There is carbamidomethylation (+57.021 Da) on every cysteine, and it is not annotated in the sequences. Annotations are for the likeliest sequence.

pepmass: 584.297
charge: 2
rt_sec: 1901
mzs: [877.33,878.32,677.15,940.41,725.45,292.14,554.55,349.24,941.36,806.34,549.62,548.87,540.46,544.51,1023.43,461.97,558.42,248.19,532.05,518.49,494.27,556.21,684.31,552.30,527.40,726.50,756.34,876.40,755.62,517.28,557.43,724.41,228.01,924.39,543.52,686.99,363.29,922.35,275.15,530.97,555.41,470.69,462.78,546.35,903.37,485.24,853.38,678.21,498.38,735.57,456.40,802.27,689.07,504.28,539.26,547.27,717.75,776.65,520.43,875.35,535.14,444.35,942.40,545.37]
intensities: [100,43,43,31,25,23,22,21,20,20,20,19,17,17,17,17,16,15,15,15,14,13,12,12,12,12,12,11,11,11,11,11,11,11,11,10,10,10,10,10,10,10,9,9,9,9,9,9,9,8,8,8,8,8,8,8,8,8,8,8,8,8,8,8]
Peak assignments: 940.41: y8 | 349.24: y3 | 941.36: y8 13C | 248.19: y2 | 724.41: y6 | 228.01: b2 | 470.69: y8++ | 903.37: b8-NH3 | 853.38: y7 | 802.27: b7-NH3
Best candidate: LNSEM[Oxidation]DITPK[Label:2H(4)], confident
Modified residues: oxidation on M5 and a SILAC label on K10 | Elemental formula: C48H78[2H]4N12O19S | Share of listed intensity explained: 15% | Bond coverage: 5 of 9 | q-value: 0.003 | Source protein: Myoferlin (MYOF, Q9NZM1) | Protein positions: 1238-1247 | Species: Homo sapiens | Precursor neutral mass: 1166.579 Da

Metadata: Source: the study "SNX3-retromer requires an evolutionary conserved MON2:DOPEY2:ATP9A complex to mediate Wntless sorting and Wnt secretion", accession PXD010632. Source organism: Homo sapiens. Cleaved with trypsin. The fragmentation method was CID, and the measurements were made on LTQ Orbitrap Velos. Low-resolution MS/MS; allow 0.5 m/z on fragment masses.